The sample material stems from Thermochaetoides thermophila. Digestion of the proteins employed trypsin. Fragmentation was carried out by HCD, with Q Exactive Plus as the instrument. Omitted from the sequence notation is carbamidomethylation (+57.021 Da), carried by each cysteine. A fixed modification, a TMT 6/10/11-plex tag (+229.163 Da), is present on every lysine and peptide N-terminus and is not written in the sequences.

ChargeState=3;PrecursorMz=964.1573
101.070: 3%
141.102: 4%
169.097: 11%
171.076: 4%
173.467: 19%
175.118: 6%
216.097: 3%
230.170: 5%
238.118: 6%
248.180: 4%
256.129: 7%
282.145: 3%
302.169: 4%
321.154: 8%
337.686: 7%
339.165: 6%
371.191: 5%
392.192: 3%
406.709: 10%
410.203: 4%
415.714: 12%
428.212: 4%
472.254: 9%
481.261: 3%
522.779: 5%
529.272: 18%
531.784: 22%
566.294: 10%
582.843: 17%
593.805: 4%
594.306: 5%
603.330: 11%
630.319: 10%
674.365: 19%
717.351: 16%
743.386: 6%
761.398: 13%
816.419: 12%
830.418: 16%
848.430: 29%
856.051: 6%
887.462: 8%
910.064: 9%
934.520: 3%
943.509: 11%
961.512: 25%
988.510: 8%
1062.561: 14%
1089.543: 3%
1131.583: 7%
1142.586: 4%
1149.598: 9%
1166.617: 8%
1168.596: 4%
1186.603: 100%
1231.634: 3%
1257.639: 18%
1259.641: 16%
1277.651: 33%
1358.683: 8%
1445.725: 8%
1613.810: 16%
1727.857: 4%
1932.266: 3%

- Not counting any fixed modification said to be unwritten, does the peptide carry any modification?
  No modification to report.

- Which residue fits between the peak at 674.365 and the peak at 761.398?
  The difference is 87.033, which corresponds to serine (S), residue mass 87.032.

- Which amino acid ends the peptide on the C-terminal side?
  That is arginine (R).

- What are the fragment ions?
  175.118 → y1
529.272 → y5
630.319 → y6
717.351 → y7
816.419 → y8
887.462 → y9
988.510 → y10
1089.543 → y11
1186.603 → y12
593.805 → y12(2+)
1257.639 → y13
1358.683 → y14
1613.810 → y17
603.330 → b4
674.365 → b5
761.398 → b6
848.430 → b7
961.512 → b8
1062.561 → b9
1149.598 → b10
1277.651 → b11
1168.596 → y12-H2O
743.386 → b6-H2O
830.418 → b7-H2O
943.509 → b8-H2O
1131.583 → b10-H2O
1259.641 → b11-H2O
1445.725 → precursor(2+)
141.102 → internal-PA-CO
169.097 → internal-PA
216.097 → internal-SQ
238.118 → internal-PAS-H2O
256.129 → internal-PAS
302.169 → internal-SIT
371.191 → internal-TAPT
428.212 → internal-PASTA
101.070 → immonium Q
230.170 → intact tag
594.306 → y12(2+) isotope

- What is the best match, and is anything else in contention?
    NSTAASSITSQPASTAPTTAVSTPAGER	very strong, 99%